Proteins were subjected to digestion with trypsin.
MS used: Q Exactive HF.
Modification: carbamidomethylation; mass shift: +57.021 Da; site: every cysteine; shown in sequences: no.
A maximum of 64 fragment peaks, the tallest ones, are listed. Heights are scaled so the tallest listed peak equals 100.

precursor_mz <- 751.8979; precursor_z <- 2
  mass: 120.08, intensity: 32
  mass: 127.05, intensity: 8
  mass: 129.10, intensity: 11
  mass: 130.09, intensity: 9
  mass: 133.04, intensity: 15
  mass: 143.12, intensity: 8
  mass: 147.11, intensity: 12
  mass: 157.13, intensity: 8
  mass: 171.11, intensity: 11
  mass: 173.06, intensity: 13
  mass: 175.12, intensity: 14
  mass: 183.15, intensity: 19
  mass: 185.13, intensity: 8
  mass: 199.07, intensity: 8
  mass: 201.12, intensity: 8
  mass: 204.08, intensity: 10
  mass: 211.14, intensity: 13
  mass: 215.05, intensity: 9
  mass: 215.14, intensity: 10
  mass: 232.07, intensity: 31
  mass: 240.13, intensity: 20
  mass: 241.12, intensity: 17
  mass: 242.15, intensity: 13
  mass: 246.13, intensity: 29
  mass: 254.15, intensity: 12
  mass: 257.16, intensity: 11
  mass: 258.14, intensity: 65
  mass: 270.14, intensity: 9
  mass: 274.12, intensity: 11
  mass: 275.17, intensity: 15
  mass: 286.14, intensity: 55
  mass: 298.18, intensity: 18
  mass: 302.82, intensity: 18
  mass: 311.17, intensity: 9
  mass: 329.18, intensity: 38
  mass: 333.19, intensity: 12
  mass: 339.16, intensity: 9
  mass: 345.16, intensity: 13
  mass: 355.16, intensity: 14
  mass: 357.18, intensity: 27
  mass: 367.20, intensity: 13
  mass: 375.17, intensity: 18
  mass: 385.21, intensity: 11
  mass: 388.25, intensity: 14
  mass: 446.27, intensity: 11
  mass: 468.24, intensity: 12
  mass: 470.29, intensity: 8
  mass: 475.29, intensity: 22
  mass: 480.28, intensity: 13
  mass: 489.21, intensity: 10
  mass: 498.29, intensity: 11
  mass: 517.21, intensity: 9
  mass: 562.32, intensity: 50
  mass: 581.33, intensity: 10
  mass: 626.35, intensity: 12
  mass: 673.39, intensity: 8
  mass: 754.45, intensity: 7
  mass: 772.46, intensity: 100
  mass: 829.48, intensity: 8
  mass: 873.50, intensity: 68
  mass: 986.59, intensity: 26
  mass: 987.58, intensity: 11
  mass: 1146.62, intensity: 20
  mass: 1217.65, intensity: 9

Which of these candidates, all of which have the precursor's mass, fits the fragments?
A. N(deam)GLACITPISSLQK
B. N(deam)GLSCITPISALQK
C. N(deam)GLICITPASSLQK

It is A, N(deam)GLACITPISSLQK. Matched b and y ions stand at 14 for A, 6 for B and 8 for C.

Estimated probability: 0.98
Peak labels: 129.10: y1-H2O; 130.09: y1-NH3; 133.04: immonium C(cam); 143.12: GL-CO internal; 147.11: y1; 157.13: LA-CO internal; 171.11: GL internal; 173.06: b2; 183.15: PI-CO internal; 185.13: LA internal; 201.12: IS internal; 204.08: AC-CO internal; 211.14: PI internal; 215.14: IT internal; 232.07: AC internal; 242.15: LQ internal; 246.13: CI-CO internal; 257.16: y2-H2O; 258.14: a3; 274.12: CI internal; 275.17: y2; 286.14: b3; 298.18: PIS internal; 329.18: a4; 339.16: b4-H2O; 345.16: LAC internal; 357.18: b4; 385.21: PISS internal; 388.25: y3; 475.29: y4; 489.21: a5; 498.29: PISSL internal; 517.21: b5; 562.32: y5; 626.35: PISSLQ internal; 754.45: y7-H2O; 772.46: y7; 873.50: y8; 986.59: y9; 1146.62: y10; 1217.65: y11